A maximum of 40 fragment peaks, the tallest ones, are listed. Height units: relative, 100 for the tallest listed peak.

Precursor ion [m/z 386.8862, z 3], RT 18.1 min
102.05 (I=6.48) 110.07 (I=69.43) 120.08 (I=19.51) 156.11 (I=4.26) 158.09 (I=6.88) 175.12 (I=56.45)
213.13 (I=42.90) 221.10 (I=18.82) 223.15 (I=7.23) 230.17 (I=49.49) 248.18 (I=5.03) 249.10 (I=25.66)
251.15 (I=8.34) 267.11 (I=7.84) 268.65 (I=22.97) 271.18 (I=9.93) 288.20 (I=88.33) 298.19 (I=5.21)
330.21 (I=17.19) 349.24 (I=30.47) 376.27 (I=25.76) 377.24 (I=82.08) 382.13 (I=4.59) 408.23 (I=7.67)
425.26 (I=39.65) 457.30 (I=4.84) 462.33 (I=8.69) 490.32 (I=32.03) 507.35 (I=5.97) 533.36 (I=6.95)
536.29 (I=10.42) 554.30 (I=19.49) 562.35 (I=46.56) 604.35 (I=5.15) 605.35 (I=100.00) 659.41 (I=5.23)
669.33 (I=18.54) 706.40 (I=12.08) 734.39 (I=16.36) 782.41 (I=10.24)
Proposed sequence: (tmt)-FLDEHLR (prob. 0.99)
Elemental formula: C50[13C]4H84N13[15N]O14 | Calculated monoisotopic mass: 1157.6396 Da | Share of listed intensity explained: 84% | Cleavages seen: 6 of 6 | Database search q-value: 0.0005 | Protein: Protein-serine/threonine kinase (CTHT_0030090, G0S3P1) | Location: 204-210 | Organism: Chaetomium thermophilum | Residues whose order the peaks leave open: none
Fragment assignments: b(3) at 605.35, y(2) at 288.20, b(1) at 377.24, imm H at 110.07, y(1) at 175.12, intact tag at 230.17, y(3)++ at 213.13, y(3) at 425.26, b(2) at 490.32, a(1) at 349.24, int(EH-H2O) at 249.10, y(4)-H2O++ at 268.65, imm F at 120.08, y(4) at 554.30, y(5) at 669.33, b(4) at 734.39, a(4) at 706.40, y(4)-H2O at 536.29, y(6) at 782.41, y(2)-NH3 at 271.18, a(2) at 462.33, int(HL) at 251.15, int(EH) at 267.11, y(3)-NH3 at 408.23, int(HL-CO) at 223.15, y(1)-NH3 at 158.09, imm E at 102.05, int(DEH) at 382.13

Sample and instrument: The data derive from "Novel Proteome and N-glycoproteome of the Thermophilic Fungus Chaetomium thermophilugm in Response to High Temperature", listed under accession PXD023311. Sample: Thermochaetoides thermophila. Sample conditions: strain: CGMCC 3.17990; material: mycelium; medium: CCM medium; time: 3 days growth; temperature: 30, 50 and 55 °C mixed in one TMT set; fraction: 16. The proteins were cleaved with trypsin. How were the spectra acquired? On Q Exactive Plus, using HCD.